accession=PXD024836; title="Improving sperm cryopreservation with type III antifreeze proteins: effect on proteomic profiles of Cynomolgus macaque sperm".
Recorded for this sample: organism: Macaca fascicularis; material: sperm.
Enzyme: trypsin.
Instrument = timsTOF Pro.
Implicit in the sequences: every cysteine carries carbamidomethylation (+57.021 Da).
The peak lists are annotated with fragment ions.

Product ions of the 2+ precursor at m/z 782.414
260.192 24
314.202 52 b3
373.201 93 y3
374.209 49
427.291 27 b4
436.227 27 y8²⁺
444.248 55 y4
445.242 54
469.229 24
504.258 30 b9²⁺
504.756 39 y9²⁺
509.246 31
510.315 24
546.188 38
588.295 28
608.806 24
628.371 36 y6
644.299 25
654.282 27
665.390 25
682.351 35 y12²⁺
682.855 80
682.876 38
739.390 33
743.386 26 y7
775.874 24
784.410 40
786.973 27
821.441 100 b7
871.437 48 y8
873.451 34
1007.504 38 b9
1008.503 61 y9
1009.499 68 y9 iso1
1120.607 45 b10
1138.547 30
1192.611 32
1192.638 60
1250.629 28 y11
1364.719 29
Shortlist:
#1 SLLLEHQDAIAPEK (99%)
Mods: none
Monoisotopic mass: 1562.8304 Da
Cleavages seen: 10 of 13
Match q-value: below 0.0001